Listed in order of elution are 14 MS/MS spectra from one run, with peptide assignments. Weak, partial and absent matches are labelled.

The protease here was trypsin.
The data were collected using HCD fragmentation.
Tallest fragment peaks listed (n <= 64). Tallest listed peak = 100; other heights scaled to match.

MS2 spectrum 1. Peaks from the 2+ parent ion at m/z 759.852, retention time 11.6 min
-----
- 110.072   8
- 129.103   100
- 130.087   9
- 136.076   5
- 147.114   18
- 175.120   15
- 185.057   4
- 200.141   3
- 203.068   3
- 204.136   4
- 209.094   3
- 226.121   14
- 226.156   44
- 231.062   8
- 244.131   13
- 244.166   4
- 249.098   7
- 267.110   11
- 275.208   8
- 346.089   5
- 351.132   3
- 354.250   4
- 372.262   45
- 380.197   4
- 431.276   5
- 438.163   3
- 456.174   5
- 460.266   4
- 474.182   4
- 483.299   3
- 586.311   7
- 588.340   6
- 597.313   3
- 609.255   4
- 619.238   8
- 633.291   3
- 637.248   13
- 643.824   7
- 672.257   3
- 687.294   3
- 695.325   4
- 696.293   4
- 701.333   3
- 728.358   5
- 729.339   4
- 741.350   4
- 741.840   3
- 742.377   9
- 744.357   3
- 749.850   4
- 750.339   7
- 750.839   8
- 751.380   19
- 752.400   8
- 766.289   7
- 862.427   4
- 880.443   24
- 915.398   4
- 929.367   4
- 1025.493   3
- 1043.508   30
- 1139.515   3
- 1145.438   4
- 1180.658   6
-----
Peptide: DDDKYEYSEPKK with an M+2 precursor
Match confidence: probable, 90%
PTMs: none
Precursor neutral mass: 1517.689 Da (M+2 peak)
Order not shown by the fragments: S8-E9
Peak annotations: 129.103 = y1-18; 372.262 = y3; 226.156 = int(PK); 1043.508 = y8; 880.443 = y7; 147.114 = y1; 244.131 = int(DK); 637.248 = b5; 130.087 = y1-17; 619.238 = b5-18; 750.839 = p-17(2+) isotope; 275.208 = y2; 231.062 = b2; 766.289 = b6; 750.339 = p-17(2+); 643.824 = y10(2+); 586.311 = y9(2+); 588.340 = y5; 136.076 = imm Y; 346.089 = b3; 456.174 = b4-18; 474.182 = b4; 354.250 = y3-18; 862.427 = y7-18; 749.850 = p-18(2+); 609.255 = a5; 1145.438 = b9; 929.367 = b7; 483.299 = y4-18; 701.333 = y11(2+); 1025.493 = y8-18; 203.068 = a2

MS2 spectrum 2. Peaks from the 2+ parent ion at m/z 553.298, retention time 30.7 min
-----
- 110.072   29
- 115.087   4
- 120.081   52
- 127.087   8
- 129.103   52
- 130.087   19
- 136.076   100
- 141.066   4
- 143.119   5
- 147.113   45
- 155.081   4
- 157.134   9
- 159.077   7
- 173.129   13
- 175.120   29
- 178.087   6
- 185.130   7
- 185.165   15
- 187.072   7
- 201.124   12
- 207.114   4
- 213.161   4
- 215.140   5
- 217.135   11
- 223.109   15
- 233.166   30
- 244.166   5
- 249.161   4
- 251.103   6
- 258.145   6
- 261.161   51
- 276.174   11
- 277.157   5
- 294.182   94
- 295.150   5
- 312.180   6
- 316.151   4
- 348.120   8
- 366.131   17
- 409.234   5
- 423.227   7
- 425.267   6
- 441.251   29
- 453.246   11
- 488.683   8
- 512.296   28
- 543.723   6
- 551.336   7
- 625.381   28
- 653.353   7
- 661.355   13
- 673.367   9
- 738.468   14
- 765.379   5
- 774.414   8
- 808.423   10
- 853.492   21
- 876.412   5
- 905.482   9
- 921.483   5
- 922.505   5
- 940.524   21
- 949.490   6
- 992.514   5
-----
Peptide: YSDLLSLHR with an M+2 precursor
Match confidence: confident, 99%
PTMs: none
Precursor neutral mass: 1104.581 Da (M+2 peak)
Order not shown by the fragments: none
Peak annotations: 136.076 = imm Y; 175.120 = y1; 110.072 = imm H; 512.296 = y4; 625.381 = y5; 940.524 = y8; 853.492 = y7; 366.131 = b3; 223.109 = a2; 738.468 = y6; 348.120 = b3-18; 425.267 = y3; 312.180 = y2; 251.103 = b2; 295.150 = y2-17; 316.151 = int(SDL)

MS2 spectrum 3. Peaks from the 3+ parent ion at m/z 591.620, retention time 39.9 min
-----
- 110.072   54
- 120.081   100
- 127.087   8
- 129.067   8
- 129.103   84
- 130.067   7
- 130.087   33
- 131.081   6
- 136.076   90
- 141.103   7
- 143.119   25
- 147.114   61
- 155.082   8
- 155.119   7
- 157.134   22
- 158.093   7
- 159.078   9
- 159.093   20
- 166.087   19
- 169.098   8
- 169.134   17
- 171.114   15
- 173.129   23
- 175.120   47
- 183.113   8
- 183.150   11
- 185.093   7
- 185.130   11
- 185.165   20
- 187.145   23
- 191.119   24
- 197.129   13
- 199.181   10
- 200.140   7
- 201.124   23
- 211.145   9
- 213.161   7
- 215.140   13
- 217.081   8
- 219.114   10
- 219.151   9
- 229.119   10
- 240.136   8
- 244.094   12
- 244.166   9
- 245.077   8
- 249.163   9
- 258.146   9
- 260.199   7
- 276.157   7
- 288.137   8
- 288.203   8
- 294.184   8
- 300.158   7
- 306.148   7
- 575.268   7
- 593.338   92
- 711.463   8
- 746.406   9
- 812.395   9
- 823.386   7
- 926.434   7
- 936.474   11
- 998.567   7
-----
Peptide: AFSLIDEANN[+0.9840]GHLNEK
Match confidence: likely, 70%
Other candidates: AFSLIDEANNGHLN[+0.9840]EK, unlikely, 15%; other, unlikely, 15%
Precursor neutral mass: 1771.838 Da
Peak annotations, taking the likeliest candidate: 120.081 = imm F; 129.103 = y1-18; 147.114 = y1; 110.072 = imm H; 130.087 = y1-17; 191.119 = a2; 219.114 = b2; 258.146 = y2-18; 812.395 = y7; 288.137 = b3-18; 130.067 = y2-17(2+); 926.434 = y8; 276.157 = y2; 306.148 = b3

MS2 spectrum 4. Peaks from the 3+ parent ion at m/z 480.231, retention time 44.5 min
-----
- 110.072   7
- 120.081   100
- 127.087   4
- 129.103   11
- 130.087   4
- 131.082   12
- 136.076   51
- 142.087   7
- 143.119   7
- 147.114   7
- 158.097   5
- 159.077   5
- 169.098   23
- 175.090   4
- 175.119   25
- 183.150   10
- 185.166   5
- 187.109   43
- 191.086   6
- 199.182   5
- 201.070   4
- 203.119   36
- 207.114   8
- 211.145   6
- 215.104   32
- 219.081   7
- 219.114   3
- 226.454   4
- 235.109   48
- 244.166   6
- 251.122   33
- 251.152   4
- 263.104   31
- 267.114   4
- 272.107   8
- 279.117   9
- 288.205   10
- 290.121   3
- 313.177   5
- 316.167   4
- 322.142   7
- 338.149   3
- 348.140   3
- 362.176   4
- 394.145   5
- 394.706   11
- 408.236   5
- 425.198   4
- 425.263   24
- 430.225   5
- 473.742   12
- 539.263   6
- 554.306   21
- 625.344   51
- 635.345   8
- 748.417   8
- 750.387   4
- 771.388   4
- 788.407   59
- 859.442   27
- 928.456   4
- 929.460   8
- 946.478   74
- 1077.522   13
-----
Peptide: VDFMSAYAEHLR
Match confidence: confident, 99%
PTMs: none
Precursor neutral mass: 1437.671 Da
Order not shown by the fragments: V1-D2
Peak annotations: 120.081 = imm F; 946.478 = y8; 788.407 = y6; 136.076 = imm Y; 625.344 = y5; 235.109 = int(AY); 187.109 = a2; 251.122 = int(FM-28); 215.104 = b2; 263.104 = int(DF); 859.442 = y7; 175.119 = y1; 425.263 = y3; 554.306 = y4; 1077.522 = y9; 473.742 = y8(2+); 131.082 = int(SA-28); 394.706 = y6(2+); 288.205 = y2; 279.117 = int(FM); 929.460 = y8-17; 207.114 = int(AY-28); 322.142 = int(SAY); 219.081 = int(MS); 110.072 = imm H; 539.263 = y9(2+); 191.086 = int(MS-28); 394.145 = int(DFM); 313.177 = y5(2+); 430.225 = y7(2+); 159.077 = int(SA); 408.236 = y3-17; 201.070 = int(MS-18); 362.176 = b3; 251.152 = int(HL); 771.388 = y6-17; 338.149 = int(AEH)

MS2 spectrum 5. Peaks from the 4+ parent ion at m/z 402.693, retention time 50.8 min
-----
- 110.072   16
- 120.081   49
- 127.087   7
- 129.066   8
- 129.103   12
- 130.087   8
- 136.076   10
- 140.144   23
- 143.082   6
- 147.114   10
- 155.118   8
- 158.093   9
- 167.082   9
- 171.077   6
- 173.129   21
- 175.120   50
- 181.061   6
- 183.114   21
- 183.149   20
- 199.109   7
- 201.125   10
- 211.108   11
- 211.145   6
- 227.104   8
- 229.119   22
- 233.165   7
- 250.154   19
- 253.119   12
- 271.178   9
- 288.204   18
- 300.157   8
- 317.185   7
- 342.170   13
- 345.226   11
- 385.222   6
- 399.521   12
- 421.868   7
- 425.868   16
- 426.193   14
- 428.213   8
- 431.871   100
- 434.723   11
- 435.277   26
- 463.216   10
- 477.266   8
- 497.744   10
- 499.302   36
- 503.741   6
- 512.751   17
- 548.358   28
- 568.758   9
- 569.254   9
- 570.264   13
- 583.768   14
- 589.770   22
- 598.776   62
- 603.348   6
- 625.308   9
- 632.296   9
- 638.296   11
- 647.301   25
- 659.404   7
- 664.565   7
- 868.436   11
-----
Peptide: unknown
Precursor neutral mass: 1606.743 Da

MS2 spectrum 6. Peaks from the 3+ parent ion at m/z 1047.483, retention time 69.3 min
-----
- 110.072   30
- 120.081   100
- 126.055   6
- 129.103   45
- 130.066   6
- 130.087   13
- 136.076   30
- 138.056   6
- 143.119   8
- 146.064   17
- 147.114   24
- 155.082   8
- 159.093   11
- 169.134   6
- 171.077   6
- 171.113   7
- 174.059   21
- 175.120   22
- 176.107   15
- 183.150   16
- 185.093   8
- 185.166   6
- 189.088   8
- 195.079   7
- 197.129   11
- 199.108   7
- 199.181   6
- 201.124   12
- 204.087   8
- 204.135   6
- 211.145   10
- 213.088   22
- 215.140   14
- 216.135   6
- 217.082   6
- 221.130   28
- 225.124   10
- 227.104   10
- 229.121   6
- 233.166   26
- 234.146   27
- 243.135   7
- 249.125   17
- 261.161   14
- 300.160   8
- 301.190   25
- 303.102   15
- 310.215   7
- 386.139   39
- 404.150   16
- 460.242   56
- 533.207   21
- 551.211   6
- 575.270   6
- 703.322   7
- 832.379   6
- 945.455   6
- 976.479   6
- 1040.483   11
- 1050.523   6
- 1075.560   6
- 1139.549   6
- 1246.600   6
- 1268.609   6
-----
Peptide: none found
Precursor neutral mass: 3139.427 Da

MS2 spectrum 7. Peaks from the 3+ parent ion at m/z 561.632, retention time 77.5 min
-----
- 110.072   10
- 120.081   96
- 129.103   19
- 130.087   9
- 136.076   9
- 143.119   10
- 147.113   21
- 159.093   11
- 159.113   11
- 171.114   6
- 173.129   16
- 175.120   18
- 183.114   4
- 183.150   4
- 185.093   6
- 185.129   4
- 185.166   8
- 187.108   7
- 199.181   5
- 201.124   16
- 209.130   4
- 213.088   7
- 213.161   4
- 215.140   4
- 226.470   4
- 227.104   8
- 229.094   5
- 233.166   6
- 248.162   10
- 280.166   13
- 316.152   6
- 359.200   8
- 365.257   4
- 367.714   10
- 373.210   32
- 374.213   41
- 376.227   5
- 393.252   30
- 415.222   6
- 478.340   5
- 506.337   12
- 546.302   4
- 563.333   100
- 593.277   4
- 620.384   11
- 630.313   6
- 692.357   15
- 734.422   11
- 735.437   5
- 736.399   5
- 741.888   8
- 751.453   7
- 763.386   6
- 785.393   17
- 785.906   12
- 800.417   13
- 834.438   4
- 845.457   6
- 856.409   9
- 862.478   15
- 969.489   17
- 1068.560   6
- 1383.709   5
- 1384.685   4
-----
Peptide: unknown
Precursor neutral mass: 1681.874 Da

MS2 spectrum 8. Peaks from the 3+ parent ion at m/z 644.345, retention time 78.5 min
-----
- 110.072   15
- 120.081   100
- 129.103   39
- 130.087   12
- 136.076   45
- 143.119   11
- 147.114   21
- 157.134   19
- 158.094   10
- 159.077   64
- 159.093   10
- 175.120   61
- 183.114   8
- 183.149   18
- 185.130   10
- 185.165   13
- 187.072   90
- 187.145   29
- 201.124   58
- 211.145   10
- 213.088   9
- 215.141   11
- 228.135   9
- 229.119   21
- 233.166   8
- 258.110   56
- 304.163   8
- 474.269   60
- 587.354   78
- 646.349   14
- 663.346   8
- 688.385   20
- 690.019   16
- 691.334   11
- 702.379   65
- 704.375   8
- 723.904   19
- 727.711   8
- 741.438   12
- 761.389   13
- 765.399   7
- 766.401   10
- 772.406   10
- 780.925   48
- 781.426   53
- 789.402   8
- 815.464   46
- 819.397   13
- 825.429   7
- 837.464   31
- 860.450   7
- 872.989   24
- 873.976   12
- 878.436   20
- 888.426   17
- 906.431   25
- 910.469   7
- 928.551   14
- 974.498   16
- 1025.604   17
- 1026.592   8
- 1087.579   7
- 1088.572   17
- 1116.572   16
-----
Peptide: unidentified
Precursor neutral mass: 1930.013 Da

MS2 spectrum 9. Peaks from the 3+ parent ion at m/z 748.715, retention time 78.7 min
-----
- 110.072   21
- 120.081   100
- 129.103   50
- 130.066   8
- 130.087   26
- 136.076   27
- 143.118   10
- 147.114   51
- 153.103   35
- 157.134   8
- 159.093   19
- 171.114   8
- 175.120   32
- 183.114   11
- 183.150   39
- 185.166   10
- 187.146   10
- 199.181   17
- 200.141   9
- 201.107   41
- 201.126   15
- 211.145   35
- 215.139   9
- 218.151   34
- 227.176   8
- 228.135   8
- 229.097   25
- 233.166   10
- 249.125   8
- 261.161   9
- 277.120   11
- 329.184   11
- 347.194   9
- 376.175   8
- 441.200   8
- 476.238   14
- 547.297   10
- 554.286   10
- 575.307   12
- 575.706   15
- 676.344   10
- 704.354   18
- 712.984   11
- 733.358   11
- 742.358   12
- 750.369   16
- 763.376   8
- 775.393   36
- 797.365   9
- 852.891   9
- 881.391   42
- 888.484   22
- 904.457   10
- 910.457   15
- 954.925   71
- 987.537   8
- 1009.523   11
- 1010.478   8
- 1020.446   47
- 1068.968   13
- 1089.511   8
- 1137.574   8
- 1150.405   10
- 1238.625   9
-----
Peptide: unidentified
Precursor neutral mass: 2243.123 Da

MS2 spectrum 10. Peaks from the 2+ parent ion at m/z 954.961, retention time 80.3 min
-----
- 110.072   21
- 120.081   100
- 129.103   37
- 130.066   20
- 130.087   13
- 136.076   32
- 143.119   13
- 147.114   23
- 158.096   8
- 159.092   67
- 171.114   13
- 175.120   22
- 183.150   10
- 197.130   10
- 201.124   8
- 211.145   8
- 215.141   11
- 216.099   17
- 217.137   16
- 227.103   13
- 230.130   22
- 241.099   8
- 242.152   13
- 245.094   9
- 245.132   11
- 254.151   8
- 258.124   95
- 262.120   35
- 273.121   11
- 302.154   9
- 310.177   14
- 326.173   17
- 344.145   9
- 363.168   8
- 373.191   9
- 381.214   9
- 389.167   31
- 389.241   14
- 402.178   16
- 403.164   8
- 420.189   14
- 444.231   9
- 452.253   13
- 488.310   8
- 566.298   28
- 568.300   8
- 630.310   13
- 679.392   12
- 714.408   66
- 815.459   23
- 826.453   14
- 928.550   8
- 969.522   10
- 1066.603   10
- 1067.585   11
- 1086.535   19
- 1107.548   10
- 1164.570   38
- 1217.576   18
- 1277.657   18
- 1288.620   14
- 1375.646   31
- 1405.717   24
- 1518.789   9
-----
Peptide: FNTGISAMMEFINAAYK with an M+1 precursor
Match confidence: confident, 99%
PTMs: none
Precursor neutral mass: 1907.907 Da (M+1 peak)
Order not shown by the fragments: F1-N2, M9-E10, F11-I12
Peak annotations: 120.081 = imm F; 129.103 = y1-18; 262.120 = b2; 136.076 = imm Y; 1375.646 = y12; 566.298 = y5; 147.114 = y1; 1086.535 = y9; 1217.576 = y10; 402.178 = b4-18; 420.189 = b4; 826.453 = y7; 310.177 = y2; 1288.620 = y11; 130.087 = y1-17; 452.253 = y4; 273.121 = int(NTG); 381.214 = y3; 245.094 = b2-17; 363.168 = b3; 403.164 = b4-17

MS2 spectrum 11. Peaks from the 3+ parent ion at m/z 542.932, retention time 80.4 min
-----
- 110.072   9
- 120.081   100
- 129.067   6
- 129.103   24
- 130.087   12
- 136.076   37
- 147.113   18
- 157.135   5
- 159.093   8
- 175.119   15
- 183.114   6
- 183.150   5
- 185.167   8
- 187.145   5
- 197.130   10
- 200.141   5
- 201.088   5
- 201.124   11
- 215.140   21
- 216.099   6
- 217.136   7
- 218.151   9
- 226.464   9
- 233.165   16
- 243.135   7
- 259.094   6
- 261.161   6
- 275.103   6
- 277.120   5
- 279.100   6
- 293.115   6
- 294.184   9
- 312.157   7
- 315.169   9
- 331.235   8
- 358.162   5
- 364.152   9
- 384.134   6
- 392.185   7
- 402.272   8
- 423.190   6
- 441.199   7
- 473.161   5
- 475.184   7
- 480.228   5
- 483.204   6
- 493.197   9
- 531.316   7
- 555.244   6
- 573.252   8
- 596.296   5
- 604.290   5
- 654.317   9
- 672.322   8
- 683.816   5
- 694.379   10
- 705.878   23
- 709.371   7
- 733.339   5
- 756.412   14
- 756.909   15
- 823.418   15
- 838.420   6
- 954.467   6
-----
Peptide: EEVTNVMEYEAIAK with an M+1 precursor
Match confidence: confident, 99%
PTMs: none
Precursor neutral mass: 1625.774 Da (M+1 peak)
Order not shown by the fragments: T4-N5
Peak annotations: 136.076 = imm Y; 129.103 = y1-18; 147.113 = y1; 823.418 = y7; 130.087 = y1-17; 201.124 = y2-17; 694.379 = y6; 315.169 = int(VTN); 218.151 = y2; 654.317 = b6-18; 493.197 = int(EYEA); 364.152 = int(YEA); 573.252 = b5; 331.235 = y3; 672.322 = b6; 402.272 = y4; 531.316 = y5; 441.199 = b4-18; 954.467 = y8; 555.244 = b5-18; 259.094 = b2; 200.141 = y2-18; 358.162 = b3

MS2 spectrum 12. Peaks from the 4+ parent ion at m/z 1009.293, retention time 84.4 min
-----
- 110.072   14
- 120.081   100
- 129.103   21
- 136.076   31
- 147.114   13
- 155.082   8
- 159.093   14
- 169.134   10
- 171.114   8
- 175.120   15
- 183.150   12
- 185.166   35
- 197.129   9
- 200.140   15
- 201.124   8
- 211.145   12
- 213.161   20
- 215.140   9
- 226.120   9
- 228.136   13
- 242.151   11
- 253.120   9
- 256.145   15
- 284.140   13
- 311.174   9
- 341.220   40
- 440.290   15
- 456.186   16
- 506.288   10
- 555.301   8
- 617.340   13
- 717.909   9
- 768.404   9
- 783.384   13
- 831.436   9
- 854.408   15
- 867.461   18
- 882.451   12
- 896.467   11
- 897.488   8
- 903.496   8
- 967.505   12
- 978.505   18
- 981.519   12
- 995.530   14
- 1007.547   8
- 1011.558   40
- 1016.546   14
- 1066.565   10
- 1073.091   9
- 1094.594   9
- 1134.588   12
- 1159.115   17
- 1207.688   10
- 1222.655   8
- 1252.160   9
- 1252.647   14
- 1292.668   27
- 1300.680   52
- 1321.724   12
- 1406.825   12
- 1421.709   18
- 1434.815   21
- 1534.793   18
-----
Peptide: VIQVVSDRNPVNLPWGDLGIDLVIEGTGVFVDREGAGK
Match confidence: likely, 80%
Other candidates: VIQVVSNRN[+0.9840]PVNLPWGDLGIDLVIEGTGVFVDREGAGK, unlikely, 5%; other, unlikely, 15%
Precursor neutral mass: 4033.143 Da
Peak annotations, taking the likeliest candidate: 120.081 = imm F; 1300.680 = y25(2+); 341.220 = b3; 1011.558 = b9; 185.166 = a2; 1292.668 = y13; 129.103 = y1-18; 1434.815 = b13; 213.161 = b2; 1534.793 = y15; 978.505 = y9; 867.461 = y25(3+); 1421.709 = y14; 1159.115 = y23(2+); 256.145 = int(PW-28); 440.290 = b4; 200.140 = int(QV-28); 159.093 = imm W; 1016.546 = y20(2+); 228.136 = int(QV); 147.114 = y1; 617.340 = y6; 284.140 = int(PW); 1406.825 = a13; 1134.588 = y11; 1321.724 = b12; 183.150 = int(LP-28); 211.145 = int(LP); 242.151 = int(IQ); 506.288 = b9(2+); 1207.688 = b11; 169.134 = int(PV-28); 1252.160 = y24(2+); 311.174 = int(NPV); 197.129 = int(PV); 717.909 = b13(2+); 1073.091 = y21(2+); 831.436 = y8; 171.114 = int(LG); 1007.547 = y20-18(2+)

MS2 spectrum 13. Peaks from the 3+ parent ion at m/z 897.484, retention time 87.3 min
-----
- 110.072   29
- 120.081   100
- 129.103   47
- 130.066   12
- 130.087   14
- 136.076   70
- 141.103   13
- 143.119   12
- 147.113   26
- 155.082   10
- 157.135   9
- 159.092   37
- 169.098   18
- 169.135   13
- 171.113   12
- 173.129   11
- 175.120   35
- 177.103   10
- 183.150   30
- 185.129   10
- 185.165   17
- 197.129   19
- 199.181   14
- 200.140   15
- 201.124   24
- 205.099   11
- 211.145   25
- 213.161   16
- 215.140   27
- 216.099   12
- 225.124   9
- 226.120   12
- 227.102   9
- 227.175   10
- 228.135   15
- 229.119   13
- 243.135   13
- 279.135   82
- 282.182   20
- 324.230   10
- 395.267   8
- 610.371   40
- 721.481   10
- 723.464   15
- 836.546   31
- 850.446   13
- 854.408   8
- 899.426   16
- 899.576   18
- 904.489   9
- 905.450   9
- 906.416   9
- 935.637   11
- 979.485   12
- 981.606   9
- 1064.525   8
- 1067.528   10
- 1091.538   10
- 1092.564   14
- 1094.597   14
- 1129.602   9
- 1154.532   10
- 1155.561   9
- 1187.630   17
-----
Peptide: GFLGQSELEAALTGMDLVIIPAGIPR with a sodium ion in place of a proton (+21.982 Da) (unlocalised)
Match confidence: possible, 40%
Other candidates: other, possible, 60%
Precursor neutral mass: 2689.430 Da
Peak annotations: 120.081 = imm F; 610.371 = y6; 175.120 = y1; 836.546 = y8; 282.182 = int(IPA); 723.464 = y7; 1094.597 = y21(2+); 226.120 = int(PAG); 205.099 = b2; 324.230 = int(IIP); 177.103 = a2; 395.267 = int(IIPA)

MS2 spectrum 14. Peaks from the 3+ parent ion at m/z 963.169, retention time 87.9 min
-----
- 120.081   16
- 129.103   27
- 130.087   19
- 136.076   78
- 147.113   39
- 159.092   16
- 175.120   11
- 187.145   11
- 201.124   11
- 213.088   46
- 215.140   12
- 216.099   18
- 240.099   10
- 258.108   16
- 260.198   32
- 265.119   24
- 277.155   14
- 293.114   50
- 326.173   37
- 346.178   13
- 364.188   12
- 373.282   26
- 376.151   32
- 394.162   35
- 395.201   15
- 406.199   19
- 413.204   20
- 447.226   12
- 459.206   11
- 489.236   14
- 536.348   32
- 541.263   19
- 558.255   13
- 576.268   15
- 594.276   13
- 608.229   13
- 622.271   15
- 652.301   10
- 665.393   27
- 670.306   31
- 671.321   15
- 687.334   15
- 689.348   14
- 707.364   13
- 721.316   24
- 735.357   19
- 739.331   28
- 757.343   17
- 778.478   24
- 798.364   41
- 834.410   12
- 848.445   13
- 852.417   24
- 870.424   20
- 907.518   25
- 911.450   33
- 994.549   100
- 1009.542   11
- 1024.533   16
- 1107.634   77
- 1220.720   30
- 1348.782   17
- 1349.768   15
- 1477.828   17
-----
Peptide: YETLSYLPDLSQEQLLSE[+14.0157]VEYLLK
Match confidence: possible, 40%
Other candidates: YETLSYLPDLSQEQLLSEVE[+14.0157]YLLK, unlikely, 30%; other, unlikely, 30%
Precursor neutral mass: 2886.485 Da
Peak annotations, taking the likeliest candidate: 994.549 = y8; 136.076 = imm Y; 1107.634 = y9; 293.114 = b2; 213.088 = int(PD); 147.113 = y1; 326.173 = int(LPD); 394.162 = b3; 536.348 = y4; 260.198 = y2; 376.151 = b3-18; 670.306 = int(PDLSQE); 1220.720 = y10; 739.331 = b6-18; 665.393 = y5; 129.103 = y1-18; 373.282 = y3; 907.518 = y7; 265.119 = a2; 852.417 = b7-18; 413.204 = int(PDLS); 870.424 = b7; 406.199 = int(EYL); 541.263 = int(PDLSQ); 130.087 = y1-17; 216.099 = int(SQ); 1348.782 = y11; 757.343 = b6; 1477.828 = y12; 258.108 = int(QE); 576.268 = b5-18; 277.155 = int(YL); 489.236 = b4-18; 346.178 = int(LSY-18); 594.276 = b5; 215.140 = int(TL); 364.188 = int(LSY); 201.124 = int(LS); 1009.542 = y17(2+); 187.145 = y3(2+); 240.099 = int(QE-18)